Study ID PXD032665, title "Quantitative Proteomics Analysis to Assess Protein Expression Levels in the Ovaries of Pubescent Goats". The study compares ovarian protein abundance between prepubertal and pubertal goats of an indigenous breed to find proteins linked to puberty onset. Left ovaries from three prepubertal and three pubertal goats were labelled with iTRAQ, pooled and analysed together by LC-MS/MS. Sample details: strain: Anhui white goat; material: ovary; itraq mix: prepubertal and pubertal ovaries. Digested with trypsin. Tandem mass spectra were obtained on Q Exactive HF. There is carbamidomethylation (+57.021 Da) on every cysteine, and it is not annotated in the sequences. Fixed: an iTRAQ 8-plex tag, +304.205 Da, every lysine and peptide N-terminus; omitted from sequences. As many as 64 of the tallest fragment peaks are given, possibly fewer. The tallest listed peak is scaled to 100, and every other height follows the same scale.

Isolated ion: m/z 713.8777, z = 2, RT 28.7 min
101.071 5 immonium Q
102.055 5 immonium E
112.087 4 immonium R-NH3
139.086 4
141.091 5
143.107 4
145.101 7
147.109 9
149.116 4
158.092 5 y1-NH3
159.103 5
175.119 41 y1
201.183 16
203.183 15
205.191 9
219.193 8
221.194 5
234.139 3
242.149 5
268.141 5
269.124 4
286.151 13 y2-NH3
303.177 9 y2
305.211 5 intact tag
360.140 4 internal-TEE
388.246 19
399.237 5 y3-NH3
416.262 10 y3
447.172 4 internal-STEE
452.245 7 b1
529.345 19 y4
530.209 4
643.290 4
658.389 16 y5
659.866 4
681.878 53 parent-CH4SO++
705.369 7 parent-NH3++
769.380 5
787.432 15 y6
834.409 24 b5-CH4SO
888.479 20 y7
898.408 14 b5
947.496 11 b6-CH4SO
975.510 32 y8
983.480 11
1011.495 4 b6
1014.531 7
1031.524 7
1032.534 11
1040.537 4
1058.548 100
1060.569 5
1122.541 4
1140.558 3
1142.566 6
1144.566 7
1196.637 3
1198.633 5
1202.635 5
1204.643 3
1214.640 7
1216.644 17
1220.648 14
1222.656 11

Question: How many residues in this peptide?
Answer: Residue count: 9.

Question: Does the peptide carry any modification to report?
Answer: Yes, the peptide carries oxidation on M1.

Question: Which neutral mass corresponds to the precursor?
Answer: Multiplying (m/z − 1.00728) by 2 gives a neutral mass of 1425.741 Da.

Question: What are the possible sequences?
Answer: M[Oxidation]STEEIIQR
Confidence: confident

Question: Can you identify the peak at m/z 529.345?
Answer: The signal at m/z 529.345 corresponds to y4, namely the last 4 residues (IIQR), charge 1+.

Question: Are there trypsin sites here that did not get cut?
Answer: There are none.